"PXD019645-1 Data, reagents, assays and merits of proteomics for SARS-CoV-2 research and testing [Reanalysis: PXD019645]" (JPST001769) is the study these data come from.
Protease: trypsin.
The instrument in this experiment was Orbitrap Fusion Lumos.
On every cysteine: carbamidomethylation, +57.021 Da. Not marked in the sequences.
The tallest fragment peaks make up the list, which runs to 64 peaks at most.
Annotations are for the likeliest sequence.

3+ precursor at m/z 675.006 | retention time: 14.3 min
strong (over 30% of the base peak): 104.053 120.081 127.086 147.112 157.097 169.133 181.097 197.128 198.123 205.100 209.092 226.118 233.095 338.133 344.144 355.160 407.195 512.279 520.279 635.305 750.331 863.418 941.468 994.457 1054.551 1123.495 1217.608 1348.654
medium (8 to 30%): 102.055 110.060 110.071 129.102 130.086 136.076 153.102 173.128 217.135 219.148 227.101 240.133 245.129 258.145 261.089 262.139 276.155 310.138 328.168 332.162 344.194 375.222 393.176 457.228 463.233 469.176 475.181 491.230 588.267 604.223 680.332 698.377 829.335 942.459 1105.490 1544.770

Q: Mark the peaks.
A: 102.055 (imm E), 104.053 (imm M), 110.071 (imm H), 120.081 (imm F), 129.102 (y1-18), 130.086 (y1-17), 136.076 (imm Y), 147.112 (y1), 205.100 (a2), 233.095 (b2), 262.139 (y2), 328.168 (internal PVM), 332.162 (b3), 344.194 (internal VFP), 375.222 (y3), 491.230 (internal PVMY), 512.279 (y4), 698.377 (y6), 941.468 (y8), 1054.551 (y9), 1217.608 (y10), 1348.654 (y11), 1544.770 (y13)

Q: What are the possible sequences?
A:
1) TMVFPVMYLNESVHIDK | very high, 99%